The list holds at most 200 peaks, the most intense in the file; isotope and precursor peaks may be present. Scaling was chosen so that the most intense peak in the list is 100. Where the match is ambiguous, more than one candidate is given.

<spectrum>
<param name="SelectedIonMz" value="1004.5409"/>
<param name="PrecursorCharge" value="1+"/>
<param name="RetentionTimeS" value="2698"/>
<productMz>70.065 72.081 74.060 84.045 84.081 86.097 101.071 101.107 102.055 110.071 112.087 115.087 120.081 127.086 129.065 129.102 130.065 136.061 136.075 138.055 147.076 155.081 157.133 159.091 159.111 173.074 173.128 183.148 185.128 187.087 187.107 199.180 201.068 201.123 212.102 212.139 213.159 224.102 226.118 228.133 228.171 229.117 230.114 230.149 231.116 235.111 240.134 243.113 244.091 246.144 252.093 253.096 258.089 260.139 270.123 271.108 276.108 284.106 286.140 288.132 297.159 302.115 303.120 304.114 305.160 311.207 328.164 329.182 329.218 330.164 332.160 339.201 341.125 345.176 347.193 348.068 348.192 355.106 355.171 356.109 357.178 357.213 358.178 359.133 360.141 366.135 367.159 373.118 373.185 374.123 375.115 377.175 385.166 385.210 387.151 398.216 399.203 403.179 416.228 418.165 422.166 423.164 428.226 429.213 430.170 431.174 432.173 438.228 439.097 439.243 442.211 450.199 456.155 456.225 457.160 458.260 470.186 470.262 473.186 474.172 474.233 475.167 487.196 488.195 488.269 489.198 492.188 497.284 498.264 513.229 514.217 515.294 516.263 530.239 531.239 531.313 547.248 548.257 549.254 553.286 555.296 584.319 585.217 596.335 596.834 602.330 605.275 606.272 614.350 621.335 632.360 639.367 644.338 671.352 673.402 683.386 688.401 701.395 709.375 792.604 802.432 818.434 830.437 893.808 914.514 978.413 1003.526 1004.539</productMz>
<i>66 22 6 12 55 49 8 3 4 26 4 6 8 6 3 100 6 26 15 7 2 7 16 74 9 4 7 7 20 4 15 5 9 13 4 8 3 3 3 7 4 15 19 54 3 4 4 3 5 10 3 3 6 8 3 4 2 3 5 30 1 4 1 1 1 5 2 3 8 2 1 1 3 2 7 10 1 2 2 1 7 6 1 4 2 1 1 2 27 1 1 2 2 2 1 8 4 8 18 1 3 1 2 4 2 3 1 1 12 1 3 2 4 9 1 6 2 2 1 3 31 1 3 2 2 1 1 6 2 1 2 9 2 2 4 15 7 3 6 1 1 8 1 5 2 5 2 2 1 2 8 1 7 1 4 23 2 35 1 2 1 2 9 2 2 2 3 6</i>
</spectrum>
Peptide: SVWTKVEGV
Estimated probability: 99%
Mods: none; Molecular formula: C46H73N11O14; Precursor mass error: -0.2 ppm; Matched intensity: 35%; Cleavages seen: 6 of 8; Protein's organism: Homo sapiens; Observed mass: 1003.534 Da
What each peak is: 159.091 is imm(W); 84.081 is imm(K-NH3); 701.395 is b6; 474.233 is b4; 373.185 is b3; 683.386 is b6-H2O; 72.081 is imm(V); 416.228 is int WTK; 531.313 is y5; 187.107 is b2; 84.045 is imm(E-H2O); 456.225 is b4-H2O; 830.437 is b7; 159.111 is a2; 515.294 is int VWTK; 329.218 is int TKV; 584.319 is b5-H2O; 398.216 is int WTK-H2O; 632.360 is y6; 1004.539 is p; 74.060 is imm(T); 458.260 is int TKVE; 357.213 is int KVE; 311.207 is int TKV-H2O; 602.330 is b5; 286.140 is y3-H2O; 673.402 is a6; 102.055 is imm(E); 101.107 is imm(K); 818.434 is y7; 385.210 is y4-H2O; 339.201 is int KVE-H2O; 614.350 is y6-H2O

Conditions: This one is from Homo sapiens. Digestion protocol: none (no protease). What were the spectra measured on? Q Exactive.